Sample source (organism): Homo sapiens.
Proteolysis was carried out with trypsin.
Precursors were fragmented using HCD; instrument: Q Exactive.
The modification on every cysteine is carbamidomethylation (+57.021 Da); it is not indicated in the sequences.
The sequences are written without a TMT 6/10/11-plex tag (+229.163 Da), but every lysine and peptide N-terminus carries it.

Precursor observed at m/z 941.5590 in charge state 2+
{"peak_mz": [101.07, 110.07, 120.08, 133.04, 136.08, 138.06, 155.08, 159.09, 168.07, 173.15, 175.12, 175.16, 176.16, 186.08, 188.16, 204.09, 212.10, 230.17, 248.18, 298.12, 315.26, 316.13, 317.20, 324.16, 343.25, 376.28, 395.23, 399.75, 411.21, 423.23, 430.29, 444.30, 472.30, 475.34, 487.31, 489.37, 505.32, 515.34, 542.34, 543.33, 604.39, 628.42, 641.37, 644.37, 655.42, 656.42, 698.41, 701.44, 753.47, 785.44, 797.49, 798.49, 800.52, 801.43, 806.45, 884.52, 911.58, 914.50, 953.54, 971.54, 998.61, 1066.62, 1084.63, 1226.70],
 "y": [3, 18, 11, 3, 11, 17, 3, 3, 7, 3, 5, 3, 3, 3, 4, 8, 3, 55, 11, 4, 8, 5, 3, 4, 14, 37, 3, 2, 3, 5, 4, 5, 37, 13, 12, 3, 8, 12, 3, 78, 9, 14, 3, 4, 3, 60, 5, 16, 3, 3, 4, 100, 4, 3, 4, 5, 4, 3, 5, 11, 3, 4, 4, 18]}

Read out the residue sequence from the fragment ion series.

For the precursor at m/z 941.5590 in charge state 2+, the neutral mass is 1881.103 Da.

The y series goes from the C-terminus, and its starting value is water plus a proton (19.018):
y1 376.28: +357.26 = K(+229.16)
y2 475.34: +99.06 = V
y3 604.39: +129.05 = E
y4 701.44: +97.05 = P
y5 798.49: +97.05 = P
y6 911.58: +113.09 = L/I
y7 998.61: +87.03 = S
y9 1226.70: +228.09 = a gap, perhaps M + P, or N + N
From the last y ion to the intact peptide (MH+): 655.41 = a gap, left open

b ladder, starting at 1.007 for a proton, read from the N-terminus:
b1 343.25: +342.24 = L/I with the terminal +229.16
b2 472.30: +129.05 = E
b3 543.33: +71.03 = A
b4 656.42: +113.09 = L/I
b5 753.47: +97.05 = P
b6 884.52: +131.05 = M
b7 971.54: +87.02 = S
b8 1084.63: +113.09 = L/I

The matching sequence is LEAIPMSIPPEVK, which has a calculated mass of 1881.105 Da. The steps do not tell L from I, so the letters chosen there are not shown by the ladders.

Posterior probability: 0.99
Peaks accounted for: 376.28 [y1+]; 475.34 [y2+]; 604.39 [y3+]; 701.44 [y4+]; 798.49 [y5+]; 911.58 [y6+]; 998.61 [y7+]; 1226.70 [y9+]; 343.25 [b1+]; 472.30 [b2+]; 543.33 [b3+]; 656.42 [b4+]; 753.47 [b5+]; 884.52 [b6+]; 971.54 [b7+]; 1084.63 [b8+]; 953.54 [b7-H2O+]; 1066.62 [b8-H2O+]; 315.26 [a1+]; 444.30 [a2+]; 515.34 [a3+]; 628.42 [a4+]; 298.12 [int(PMS-H2O)]; 316.13 [int(PMS)]; 324.16 [int(PPE)]; 395.23 [int(SIPP)]; 423.23 [int(PPEV)]; 230.17 [intact tag]